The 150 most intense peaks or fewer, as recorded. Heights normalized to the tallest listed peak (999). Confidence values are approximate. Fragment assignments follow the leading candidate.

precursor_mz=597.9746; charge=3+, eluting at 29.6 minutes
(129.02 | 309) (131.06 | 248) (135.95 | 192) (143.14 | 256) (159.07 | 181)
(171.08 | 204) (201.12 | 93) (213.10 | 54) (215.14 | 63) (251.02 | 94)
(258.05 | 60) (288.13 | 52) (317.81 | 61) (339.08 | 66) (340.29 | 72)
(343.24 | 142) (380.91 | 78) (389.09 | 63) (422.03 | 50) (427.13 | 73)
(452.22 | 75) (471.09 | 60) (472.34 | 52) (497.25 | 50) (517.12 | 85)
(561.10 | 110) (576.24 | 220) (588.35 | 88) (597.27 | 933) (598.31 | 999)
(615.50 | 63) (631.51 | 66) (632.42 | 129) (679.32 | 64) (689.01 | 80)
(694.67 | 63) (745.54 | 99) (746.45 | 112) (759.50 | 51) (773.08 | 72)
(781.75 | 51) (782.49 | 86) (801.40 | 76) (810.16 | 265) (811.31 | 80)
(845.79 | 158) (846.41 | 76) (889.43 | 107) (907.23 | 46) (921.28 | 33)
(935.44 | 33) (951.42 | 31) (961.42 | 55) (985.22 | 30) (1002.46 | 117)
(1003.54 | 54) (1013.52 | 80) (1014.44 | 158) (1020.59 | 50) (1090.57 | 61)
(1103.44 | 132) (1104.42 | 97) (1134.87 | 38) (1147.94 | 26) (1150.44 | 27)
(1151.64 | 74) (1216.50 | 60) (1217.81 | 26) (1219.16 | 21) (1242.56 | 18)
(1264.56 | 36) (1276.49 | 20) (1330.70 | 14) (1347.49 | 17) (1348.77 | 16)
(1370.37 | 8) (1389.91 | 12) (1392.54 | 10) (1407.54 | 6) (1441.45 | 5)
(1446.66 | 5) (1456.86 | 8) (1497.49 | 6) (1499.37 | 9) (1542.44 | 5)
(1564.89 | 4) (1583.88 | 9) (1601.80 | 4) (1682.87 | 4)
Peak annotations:
* 288.13 = y2 +LR
* 380.91 = y6^2+
* 889.43 = y7 +E
* 1002.46 = y8 +I
* 1103.44 = y9 +T
* 781.75 = y14^2+
* 159.07 = b2 +SA
* 576.24 = b7
* 452.22 = b10^2+ +LTI
* 517.12 = b11^2+ +E
* 689.01 = b14^2+ +ETN
* 773.08 = y14-H2O^2+
* 471.09 = b6-H2O
* 1014.44 = b11-H2O
* 131.06 = a2
* 1003.54 = y8 isotope
* 1104.42 = y9 isotope
Potential peptides:
#1 SAAGDSSLTIEETNKLR [confident, 99%]
Modified residues: none
Formula: C73H126N22O30
Share of listed intensity explained: 23%
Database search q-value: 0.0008
Protein match: MGC53679 protein (sart1.S, Q7ZYC1)
Position in protein: 86-102
Order not shown by the fragments: S1-A2, G4-S7, E12-N14, L16-R17

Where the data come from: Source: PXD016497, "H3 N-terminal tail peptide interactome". The origin of the sample is Xenopus laevis. Recorded for this sample: material: egg extract; extract: biotinylated H3.3 N-terminal tail peptide pull-down, streptavidin beads. Protease: trypsin. Recorded with HCD fragmentation (instrument: Orbitrap Fusion). Low-resolution MS/MS; allow 0.5 m/z on fragment masses.